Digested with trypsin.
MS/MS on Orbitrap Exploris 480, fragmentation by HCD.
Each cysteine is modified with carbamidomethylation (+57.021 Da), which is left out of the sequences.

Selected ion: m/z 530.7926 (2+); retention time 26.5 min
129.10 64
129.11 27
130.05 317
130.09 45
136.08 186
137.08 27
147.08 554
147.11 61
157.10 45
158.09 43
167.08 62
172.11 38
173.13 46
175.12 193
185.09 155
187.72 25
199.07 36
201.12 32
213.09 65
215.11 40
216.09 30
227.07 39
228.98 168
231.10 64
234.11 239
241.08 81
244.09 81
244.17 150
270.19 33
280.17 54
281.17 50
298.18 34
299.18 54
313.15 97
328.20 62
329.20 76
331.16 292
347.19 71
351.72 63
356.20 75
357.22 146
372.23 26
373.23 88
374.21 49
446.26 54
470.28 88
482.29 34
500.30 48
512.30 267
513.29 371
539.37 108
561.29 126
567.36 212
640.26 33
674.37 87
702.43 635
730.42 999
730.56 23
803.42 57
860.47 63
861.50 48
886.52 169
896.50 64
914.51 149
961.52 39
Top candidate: VTRPLYPSQ
Confidence: very strong
Calculated monoisotopic mass: 1059.5713 Da
Precursor mass error: -0.6 ppm
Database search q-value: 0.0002
Stretches of unproven order: P4-L5
Explained peaks: 129.11 Imm-R, 130.05 y(1)-17, 136.08 Imm-Y, 137.08 Imm-Y 13C, 147.08 y(1), 157.10 internal-PS-28, 167.08 internal-PS-18, 173.13 a(2), 185.09 internal-PS, 201.12 b(2), 216.09 y(2)-18, 234.11 y(2), 313.15 y(3)-18, 331.16 y(3), 357.22 b(3), 374.21 internal-PLY, 539.37 a(5), 567.36 b(5), 702.43 a(6), 730.42 b(6), 860.47 y(7), 886.52 a(8), 896.50 b(8)-18, 914.51 b(8), 961.52 y(8)